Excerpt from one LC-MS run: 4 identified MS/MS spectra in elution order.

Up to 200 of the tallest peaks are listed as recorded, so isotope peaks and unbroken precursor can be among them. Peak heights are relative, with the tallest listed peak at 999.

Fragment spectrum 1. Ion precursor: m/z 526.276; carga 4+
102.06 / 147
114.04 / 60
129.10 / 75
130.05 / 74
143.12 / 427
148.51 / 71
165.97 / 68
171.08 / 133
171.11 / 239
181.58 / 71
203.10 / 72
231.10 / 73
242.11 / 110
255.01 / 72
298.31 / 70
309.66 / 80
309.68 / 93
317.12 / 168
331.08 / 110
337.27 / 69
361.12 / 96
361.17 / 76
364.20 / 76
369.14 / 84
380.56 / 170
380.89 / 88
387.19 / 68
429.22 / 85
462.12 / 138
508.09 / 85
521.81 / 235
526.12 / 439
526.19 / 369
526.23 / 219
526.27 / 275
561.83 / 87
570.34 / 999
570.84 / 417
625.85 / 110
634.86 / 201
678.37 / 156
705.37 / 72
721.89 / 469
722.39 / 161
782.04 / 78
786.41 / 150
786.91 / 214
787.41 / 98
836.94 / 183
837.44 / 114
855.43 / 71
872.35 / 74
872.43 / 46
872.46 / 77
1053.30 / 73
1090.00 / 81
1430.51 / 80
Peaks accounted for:
y9²⁺ 521.81
y10²⁺ 570.34
y10³⁺ 380.56
y11²⁺ 634.86
y12²⁺ 678.37
y13²⁺ 721.89
y14²⁺ 786.41
y15²⁺ 836.94
y16²⁺ 872.46
b2 171.11
y10-NH3²⁺ 561.83
y11-H2O²⁺ 625.85
a2 143.12
int(TE-CO) 203.10
int(TE) 231.10
immonium E 102.06
y10³⁺ M+1 380.89
y10²⁺ M+1 570.84
y13²⁺ M+1 722.39
y14²⁺ M+1 786.91
y14²⁺ M+2 787.41
y15²⁺ M+1 837.44
Peptide: AVTSATESSEPTATNKRVPR
Reliability: good, 90%
Competing matches: none
PTMs: none
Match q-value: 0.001
Neutral mass: 2101.075 Da
Stretches of unproven order: A1-V2, T3-S4, T12-R20

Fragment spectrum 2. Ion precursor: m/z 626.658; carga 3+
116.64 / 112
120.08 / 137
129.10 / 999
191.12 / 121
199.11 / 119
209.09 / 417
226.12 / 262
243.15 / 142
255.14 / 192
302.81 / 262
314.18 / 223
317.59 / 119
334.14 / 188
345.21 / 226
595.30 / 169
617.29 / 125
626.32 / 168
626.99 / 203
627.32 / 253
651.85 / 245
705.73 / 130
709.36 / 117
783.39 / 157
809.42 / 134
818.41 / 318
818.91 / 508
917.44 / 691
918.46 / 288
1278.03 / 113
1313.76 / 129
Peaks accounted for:
y3 345.21
y9 917.44
y12²⁺ 595.30
y13²⁺ 651.85
y14²⁺ 709.36
y16²⁺ 818.41
b2 243.15
b3 314.18
y1-H2O 129.10
y16-H2O²⁺ 809.42
b2-NH3 226.12
int(TP) 199.11
int(AFD) 334.14
immonium F 120.08
y16²⁺ M+1 818.91
Peptide: NKAFDLGSKPEGTSTPTK
Reliability: good, 90%
Competing matches: none
PTMs: none
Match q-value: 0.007
Neutral mass: 1876.952 Da
Stretches of unproven order: N1-K2, G7-K9, P10-T15, P16-K18

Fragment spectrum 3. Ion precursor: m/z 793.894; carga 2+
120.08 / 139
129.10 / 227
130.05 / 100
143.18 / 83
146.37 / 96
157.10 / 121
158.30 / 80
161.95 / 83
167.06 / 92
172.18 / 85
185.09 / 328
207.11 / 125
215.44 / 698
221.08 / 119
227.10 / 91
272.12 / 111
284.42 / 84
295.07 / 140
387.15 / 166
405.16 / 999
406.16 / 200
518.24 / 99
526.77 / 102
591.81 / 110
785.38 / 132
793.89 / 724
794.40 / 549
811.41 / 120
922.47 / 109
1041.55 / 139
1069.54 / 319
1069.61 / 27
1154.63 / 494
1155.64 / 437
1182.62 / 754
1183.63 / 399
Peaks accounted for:
y2 221.08
y4 405.16
y5 518.24
b9 922.47
b10 1069.54
b11 1182.62
b11²⁺ 591.81
y4-H2O 387.15
b10-NH3²⁺ 526.77
a2 207.11
a10 1041.55
a11 1154.63
precursor-NH3²⁺ 785.38
precursor²⁺ 793.89
int(PS-CO) 157.10
int(PS) 185.09
int(PSS) 272.12
immonium F 120.08
y4 M+1 406.16
a11 M+1 1155.64
b11 M+1 1183.63
Peptide: SFGTRSGTKFLPSSD
Reliability: good, 90%
Competing matches: none
PTMs: none
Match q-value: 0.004
Neutral mass: 1585.773 Da
Stretches of unproven order: S1-K9, P12-S13, S14-D15

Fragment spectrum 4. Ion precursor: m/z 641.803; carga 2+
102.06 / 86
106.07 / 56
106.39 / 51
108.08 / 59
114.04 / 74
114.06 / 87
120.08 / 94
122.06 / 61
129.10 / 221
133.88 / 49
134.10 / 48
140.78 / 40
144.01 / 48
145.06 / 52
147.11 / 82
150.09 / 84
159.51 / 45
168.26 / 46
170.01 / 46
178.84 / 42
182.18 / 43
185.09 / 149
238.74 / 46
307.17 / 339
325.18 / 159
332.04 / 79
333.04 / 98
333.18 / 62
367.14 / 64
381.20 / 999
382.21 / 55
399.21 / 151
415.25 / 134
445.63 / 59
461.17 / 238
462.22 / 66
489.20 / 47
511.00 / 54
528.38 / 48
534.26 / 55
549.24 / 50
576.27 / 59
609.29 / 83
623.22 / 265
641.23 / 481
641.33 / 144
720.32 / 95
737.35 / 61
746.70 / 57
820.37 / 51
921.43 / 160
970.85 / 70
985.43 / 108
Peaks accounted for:
y1 147.11
y3 333.18
y4 462.22
y5 609.29
y6 737.35
y8 985.43
b1 114.06
b2 185.09
y1-H2O 129.10
y6-NH3 720.32
y8-CH4SO 921.43
y10-H2O²⁺ 576.27
immonium E 102.06
immonium F 120.08
Peptide: (ac)-AALTM(ox)QFEGEK
Reliability: firm, 99%
Competing matches: none
PTMs: acetylation on the N-terminus and oxidation on M5
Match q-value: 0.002
Neutral mass: 1281.591 Da
Stretches of unproven order: T4-M5, G9-E10

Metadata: Sample source (organism): Arabidopsis thaliana. Recorded for this sample: strain: Col-0; material: leaf (rosette); time: 6 weeks; extract: TCA/acetone extract, SCX peptide enrichment. Protease for the digest: trypsin. The data come from Q Exactive HF-X.